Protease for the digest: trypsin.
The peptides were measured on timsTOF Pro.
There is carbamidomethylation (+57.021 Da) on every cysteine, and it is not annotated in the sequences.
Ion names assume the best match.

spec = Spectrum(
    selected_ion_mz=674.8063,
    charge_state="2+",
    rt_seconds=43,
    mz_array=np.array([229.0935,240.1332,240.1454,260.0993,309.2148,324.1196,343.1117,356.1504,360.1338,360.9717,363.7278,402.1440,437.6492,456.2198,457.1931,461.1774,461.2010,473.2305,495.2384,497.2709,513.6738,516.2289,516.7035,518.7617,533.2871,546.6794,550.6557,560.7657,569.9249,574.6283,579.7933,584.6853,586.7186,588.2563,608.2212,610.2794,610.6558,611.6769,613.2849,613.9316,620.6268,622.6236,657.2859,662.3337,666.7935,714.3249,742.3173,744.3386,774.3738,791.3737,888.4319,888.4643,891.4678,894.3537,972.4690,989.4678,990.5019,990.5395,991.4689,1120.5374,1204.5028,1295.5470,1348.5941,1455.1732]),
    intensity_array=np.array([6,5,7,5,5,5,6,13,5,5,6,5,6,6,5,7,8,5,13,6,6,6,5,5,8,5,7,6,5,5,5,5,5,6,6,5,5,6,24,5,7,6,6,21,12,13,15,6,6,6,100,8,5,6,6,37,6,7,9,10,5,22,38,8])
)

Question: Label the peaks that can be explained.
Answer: y4+ (533.2871), y5+ +E (662.3337), y6+ +E (791.3737), y7+ +P (888.4319), y8+ +T (989.4678), y8++ (495.2384), y9+ +M (1120.5374), y9++ (560.7657), b2+ +NN (229.0935), b3+ +M (360.1338), b4+ +T (461.1774), y8-NH3+ (972.4690), b3-NH3+ (343.1117), precursor+ (1348.5941), int TPEE (457.1931), int EEEK (516.2289), int PEEEK (613.2849)

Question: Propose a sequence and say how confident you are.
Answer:
  NNMTPEEEKEK - 0.99

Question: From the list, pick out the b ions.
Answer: b2, b3 and b4.

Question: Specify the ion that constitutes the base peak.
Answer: Ion y7+ is the peak at m/z 888.4319: the last 7 residues (PEEEKEK), charge 1+.